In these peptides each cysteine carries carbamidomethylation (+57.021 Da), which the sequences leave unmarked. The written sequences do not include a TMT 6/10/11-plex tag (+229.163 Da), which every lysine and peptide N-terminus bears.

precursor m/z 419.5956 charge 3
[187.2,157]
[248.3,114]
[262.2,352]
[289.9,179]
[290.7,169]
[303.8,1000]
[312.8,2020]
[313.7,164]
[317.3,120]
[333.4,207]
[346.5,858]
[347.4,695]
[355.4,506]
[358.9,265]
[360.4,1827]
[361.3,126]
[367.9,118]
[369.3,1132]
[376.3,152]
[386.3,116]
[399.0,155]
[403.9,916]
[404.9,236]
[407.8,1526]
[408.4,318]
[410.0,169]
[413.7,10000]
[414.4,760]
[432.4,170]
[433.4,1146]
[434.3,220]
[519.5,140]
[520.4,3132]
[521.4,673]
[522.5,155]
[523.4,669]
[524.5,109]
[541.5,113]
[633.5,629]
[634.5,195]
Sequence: GVHTLSGK [almost certain]
Mods: only the fixed ones
Monoisotopic mass: 1255.7654 Da
Error: -0.4 ppm
Share of listed intensity explained: 77%
Bond coverage: 4 of 7
Taxon: Synechococcus elongatus
Precursor neutral mass: 1255.765 Da
Fragment assignments: b3++ 262.2, b4-H2O++ 303.8, b4++ 312.8, y5-H2O++ 358.9, b5-H2O++ 360.4, b5++ 369.3, b6-H2O++ 403.9, precursor-H2O+++ 413.7, y2+ 433.4, y2+ 13C 434.3, y3+ 520.4, y3+ 13C 521.4, b3+ 523.4, b3+ 13C 524.5, y4+ 633.5, y4+ 13C 634.5

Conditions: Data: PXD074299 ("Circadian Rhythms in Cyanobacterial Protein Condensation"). The sample comes from Synechococcus elongatus PCC 7942 = FACHB-805. The sample: strain: PCC 7942; time: dusk; extract: insoluble pellet fraction. Cleaved with trypsin. Tandem mass spectra were obtained on Orbitrap Fusion Lumos by means of CID fragmentation. MS2 resolution: low (0.5 m/z tolerance).